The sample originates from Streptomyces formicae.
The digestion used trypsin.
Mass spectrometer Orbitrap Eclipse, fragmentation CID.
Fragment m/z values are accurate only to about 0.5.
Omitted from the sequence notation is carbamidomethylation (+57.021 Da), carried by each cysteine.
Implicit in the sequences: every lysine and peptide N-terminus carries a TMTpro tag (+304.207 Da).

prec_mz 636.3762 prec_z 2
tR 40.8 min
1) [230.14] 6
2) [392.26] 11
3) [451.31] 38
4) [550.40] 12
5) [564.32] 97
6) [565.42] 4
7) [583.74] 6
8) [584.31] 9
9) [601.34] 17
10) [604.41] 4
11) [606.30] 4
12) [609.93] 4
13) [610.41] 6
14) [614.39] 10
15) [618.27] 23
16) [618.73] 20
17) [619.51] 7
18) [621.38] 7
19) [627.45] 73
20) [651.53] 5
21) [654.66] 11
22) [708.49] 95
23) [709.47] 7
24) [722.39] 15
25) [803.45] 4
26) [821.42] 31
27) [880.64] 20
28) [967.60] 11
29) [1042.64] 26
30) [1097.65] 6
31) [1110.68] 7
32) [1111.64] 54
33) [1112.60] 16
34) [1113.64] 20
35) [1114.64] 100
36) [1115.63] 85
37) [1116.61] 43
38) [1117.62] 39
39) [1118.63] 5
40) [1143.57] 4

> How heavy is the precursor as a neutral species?
1270.738 Da, found by subtracting 1.00728 from the m/z and multiplying the difference by 2.

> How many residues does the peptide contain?
Residue count: 7.

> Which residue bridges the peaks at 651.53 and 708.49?
Taking the difference yields 56.96, in agreement with glycine (G), residue mass 57.02.

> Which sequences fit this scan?
1. SGDGTVK, 0.99

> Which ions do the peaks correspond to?
* 392.26 = b1+
* 451.31 = y1+
* 550.40 = y2+
* 564.32 = b3+
* 565.42 = b3+ isotope
* 621.38 = b4+
* 627.45 = parent-H2O++
* 651.53 = y3+
* 708.49 = y4+
* 709.47 = y4+ isotope
* 722.39 = b5+
* 803.45 = b6-H2O+
* 821.42 = b6+
* 880.64 = y6+

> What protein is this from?
SD-repeat containing protein B domain-containing protein (KY5_0206c, A0A291Q152), residues 45 to 51.